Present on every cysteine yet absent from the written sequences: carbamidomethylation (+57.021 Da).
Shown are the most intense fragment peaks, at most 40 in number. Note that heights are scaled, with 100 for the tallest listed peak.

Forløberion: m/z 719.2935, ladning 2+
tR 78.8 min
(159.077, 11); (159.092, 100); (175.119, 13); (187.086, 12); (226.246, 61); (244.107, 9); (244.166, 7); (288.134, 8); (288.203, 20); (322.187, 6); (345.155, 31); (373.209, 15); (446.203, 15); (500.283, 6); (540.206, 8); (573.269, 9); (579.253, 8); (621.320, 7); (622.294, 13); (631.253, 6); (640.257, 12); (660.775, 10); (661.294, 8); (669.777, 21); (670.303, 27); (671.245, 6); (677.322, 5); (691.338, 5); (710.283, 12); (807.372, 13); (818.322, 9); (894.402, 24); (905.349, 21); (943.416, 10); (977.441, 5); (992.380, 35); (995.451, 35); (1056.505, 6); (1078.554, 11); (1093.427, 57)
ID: TGWTSSFMS(ph)PEK [0.99]
Mods: phosphorylation on S9
Mass error: +2.9 ppm
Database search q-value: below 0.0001
Observed mass: 1436.572 Da
Peak identities: 159.08: b2; 159.09: immonium W; 244.11: internal-GW; 288.13: internal-WT; 345.16: b3; 373.21: y3; 446.20: b4; 540.21: y4; 573.27: y5-H3PO4; 631.25: y10-H2O^2; 640.26: y10^2; 670.30: prec-H3PO4^2; 671.25: y5; 710.28: prec-H2O^2; 807.37: y7-H3PO4; 818.32: y6; 894.40: y8-H3PO4; 905.35: y7; 992.38: y8; 995.45: y9-H3PO4; 1093.43: y9

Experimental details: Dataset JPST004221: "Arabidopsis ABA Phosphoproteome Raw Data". The sample originates from Arabidopsis thaliana. Sample conditions: strain: Col-0; genotype: wild type; material: root; treatment: abscisic acid (ABA); dose: 50 µM; time: 0 min; extract: phosphopeptide enrichment (HAMMOC). Peptides were produced with trypsin as the protease. Spectra were acquired by HCD fragmentation; the instrument was Q Exactive.